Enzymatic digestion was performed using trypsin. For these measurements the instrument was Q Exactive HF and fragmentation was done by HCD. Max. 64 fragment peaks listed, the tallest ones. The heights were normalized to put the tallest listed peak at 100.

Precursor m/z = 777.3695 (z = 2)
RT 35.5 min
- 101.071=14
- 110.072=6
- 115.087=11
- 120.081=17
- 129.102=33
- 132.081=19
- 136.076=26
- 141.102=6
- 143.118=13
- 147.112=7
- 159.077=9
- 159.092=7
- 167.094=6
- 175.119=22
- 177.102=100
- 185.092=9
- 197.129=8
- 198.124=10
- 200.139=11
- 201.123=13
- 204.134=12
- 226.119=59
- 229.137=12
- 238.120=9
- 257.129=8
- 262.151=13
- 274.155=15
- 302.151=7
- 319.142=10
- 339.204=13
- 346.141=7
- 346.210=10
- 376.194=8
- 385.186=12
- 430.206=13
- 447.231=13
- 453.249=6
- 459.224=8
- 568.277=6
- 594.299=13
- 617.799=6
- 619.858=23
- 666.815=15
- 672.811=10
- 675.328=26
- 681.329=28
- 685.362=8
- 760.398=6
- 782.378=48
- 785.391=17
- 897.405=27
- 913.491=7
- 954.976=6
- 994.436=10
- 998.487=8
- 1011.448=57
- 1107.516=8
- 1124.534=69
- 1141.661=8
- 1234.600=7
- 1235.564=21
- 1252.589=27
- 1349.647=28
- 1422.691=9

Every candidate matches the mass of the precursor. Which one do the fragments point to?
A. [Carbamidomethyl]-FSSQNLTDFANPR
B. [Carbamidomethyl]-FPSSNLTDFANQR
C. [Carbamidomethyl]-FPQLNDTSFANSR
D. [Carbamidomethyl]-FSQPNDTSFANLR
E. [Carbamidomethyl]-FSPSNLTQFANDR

C, sequence [Carbamidomethyl]-FPQLNDTSFANSR.

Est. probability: 0.85
Assignments: {"177.102": "a1+", "1124.534": "y10+", "226.119": "PQ internal", "1011.448": "y9+", "782.378": "y7+", "1349.647": "y12+", "681.329": "y6+", "897.405": "y8+", "1252.589": "y11+", "675.328": "y12++", "175.119": "y1+", "1235.564": "y11-NH3+", "120.081": "Imm-F", "666.815": "y12-NH3++", "274.155": "a2+", "101.071": "Imm-Q", "262.151": "y2+", "447.231": "y4+", "430.206": "b3+", "339.204": "PQL internal", "594.299": "y5+", "198.124": "PQ-CO internal", "1107.516": "b9+", "376.194": "y3+", "302.151": "b2+", "568.277": "PQLND internal", "453.249": "PQLN internal", "617.799": "y11-H2O++"}